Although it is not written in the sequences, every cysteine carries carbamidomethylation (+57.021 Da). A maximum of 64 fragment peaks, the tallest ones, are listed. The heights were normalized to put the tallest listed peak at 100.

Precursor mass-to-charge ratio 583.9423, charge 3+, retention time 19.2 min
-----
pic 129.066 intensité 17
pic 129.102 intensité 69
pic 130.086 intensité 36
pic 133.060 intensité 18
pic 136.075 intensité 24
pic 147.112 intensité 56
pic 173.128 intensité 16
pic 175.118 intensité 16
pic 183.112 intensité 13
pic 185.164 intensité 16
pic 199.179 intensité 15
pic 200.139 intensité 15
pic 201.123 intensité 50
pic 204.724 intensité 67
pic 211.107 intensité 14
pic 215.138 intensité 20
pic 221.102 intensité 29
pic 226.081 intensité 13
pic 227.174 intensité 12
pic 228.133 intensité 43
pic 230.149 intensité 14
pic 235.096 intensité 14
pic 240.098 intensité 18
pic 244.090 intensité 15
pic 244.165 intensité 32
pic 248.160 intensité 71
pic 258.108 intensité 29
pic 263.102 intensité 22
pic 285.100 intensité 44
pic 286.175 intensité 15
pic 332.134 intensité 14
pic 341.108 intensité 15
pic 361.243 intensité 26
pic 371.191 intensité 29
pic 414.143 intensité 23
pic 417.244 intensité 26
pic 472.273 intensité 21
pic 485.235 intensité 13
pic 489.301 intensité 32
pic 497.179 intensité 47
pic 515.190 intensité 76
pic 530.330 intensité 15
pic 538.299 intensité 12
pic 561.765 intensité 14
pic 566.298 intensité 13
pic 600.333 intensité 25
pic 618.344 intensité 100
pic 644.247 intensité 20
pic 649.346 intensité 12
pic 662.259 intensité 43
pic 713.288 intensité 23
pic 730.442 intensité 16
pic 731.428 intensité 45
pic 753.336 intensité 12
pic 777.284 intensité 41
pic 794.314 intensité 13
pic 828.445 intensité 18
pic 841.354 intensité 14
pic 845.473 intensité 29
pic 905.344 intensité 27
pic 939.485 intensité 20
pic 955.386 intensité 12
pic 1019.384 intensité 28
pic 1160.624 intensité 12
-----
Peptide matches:
1) HM[+15.9949]ETFDQNIEQITK (0.99)
Chemical formula: C74H116N20O27S; Intensity explained: 67%; Backbone bonds with an ion: 12 of 13; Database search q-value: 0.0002; Source protein: Dystrophin (Dmd, P11531); Residues: 1682-1695; Species: Mus musculus; Precursor neutral mass: 1748.805 Da
Ion assignments: 129.102 y1-H2O, 130.086 y1-NH3, 147.112 y1, 200.139 int(NI-CO), 215.138 int(IT), 221.102 b2-CH4SO, 228.133 int(NI), 230.149 y2-H2O, 240.098 int(EQ-H2O), 244.090 int(DQ), 248.160 y2, 258.108 int(EQ), 263.102 int(FD), 285.100 b2, 361.243 y3, 371.191 int(IEQ), 414.143 b3, 472.273 y4-NH3, 485.235 int(QNIE), 489.301 y4, 497.179 b4-H2O, 515.190 b4, 600.333 y5-H2O, 618.344 y5, 644.247 b5-H2O, 662.259 b5, 713.288 b6-CH4SO, 731.428 y6, 777.284 b6, 828.445 y7-NH3, 845.473 y7, 905.344 b7, 955.386 b8-CH4SO, 1019.384 b8

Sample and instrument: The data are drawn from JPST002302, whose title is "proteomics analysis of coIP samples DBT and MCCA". The sample was prepared from Mus musculus. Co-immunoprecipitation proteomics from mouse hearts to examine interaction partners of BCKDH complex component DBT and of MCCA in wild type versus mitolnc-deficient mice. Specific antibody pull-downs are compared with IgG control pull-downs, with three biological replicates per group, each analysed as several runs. Sample details: genotype: wild type; treatment: anti-MCCA antibody pull-down. The peptides come from proteins digested with trypsin. Setup: Q Exactive, HCD.